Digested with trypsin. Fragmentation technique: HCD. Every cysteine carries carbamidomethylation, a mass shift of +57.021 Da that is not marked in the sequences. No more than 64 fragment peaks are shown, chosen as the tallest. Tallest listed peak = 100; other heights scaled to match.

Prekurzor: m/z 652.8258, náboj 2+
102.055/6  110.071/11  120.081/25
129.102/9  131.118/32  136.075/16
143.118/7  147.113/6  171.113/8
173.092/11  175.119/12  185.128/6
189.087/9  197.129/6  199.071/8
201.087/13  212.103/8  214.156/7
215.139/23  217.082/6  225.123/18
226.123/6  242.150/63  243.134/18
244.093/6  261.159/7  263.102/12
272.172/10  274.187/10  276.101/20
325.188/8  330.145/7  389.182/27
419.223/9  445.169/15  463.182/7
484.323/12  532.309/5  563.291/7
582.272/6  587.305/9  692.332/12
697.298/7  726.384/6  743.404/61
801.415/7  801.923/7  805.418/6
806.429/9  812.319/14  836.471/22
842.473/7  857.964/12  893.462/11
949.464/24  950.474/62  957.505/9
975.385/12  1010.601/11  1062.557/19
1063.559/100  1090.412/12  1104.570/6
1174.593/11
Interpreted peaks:
* 102.06 = a1
* 120.08 = F immonium
* 129.10 = y1-H2O
* 147.11 = y1
* 173.09 = a2
* 201.09 = b2
* 261.16 = y2
* 325.19 = int(PNI)
* 330.15 = b3-H2O
* 419.22 = y4
* 445.17 = b4-H2O
* 463.18 = b4
* 532.31 = y5
* 726.38 = y7-NH3
* 743.40 = y7
* 842.47 = y8
* 957.51 = y9
* 1104.57 = y10
Match: EAFDVPNIGTNK
Estimated probability: 0.99
Chemical formula: C57H89N15O20; Share of listed intensity explained: 23%; Backbone bonds with an ion: 8 of 11; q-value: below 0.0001; Measured neutral mass: 1303.637 Da; Order taken from the database: E1-A2, P6-N7, G9-T10